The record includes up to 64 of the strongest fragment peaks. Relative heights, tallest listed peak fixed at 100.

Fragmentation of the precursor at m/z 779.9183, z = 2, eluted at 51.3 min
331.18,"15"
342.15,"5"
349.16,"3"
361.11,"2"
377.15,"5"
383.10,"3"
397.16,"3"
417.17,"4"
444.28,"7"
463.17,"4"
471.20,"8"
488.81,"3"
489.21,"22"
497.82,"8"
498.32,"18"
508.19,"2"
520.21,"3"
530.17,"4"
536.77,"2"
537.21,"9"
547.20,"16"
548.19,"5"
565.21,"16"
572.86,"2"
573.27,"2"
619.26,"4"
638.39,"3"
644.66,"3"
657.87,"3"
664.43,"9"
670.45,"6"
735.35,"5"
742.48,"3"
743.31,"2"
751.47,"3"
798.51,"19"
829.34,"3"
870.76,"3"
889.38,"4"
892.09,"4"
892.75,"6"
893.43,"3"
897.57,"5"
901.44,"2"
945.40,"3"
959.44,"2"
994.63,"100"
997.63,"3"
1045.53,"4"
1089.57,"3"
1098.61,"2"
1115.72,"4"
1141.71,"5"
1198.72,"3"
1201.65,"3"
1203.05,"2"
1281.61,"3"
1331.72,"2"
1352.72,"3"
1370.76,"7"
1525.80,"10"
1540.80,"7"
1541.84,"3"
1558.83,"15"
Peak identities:
994.63 → y10
798.51 → y8
547.20 → b6-H2O
565.21 → b6
1558.83 → p
537.21 → a6
497.82 → y10^2
1370.76 → y14
444.28 → y4
670.45 → y6
897.57 → y9
1141.71 → y11
548.19 → b6-NH3
377.15 → GN[+0.9840]GF internal
889.38 → b10
1198.72 → y12
488.81 → y10-H2O^2
743.31 → b8-H2O
361.11 → b4
Suggested sequence: GMGN[+0.9840]GFPVGAILISPK - 98%
Mods: deamidation on N4
Formula: C71H115N17O20S
Calculated mass: 1557.8225 Da
Mass error: -0.3 ppm
Explained intensity: 53%
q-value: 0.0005
Neutral mass: 1557.822 Da

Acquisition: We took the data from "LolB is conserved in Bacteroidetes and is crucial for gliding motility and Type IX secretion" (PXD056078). Sampled organism(s): Flavobacterium johnsoniae. The enzyme used for digestion was trypsin. Instrument | timsTOF Pro.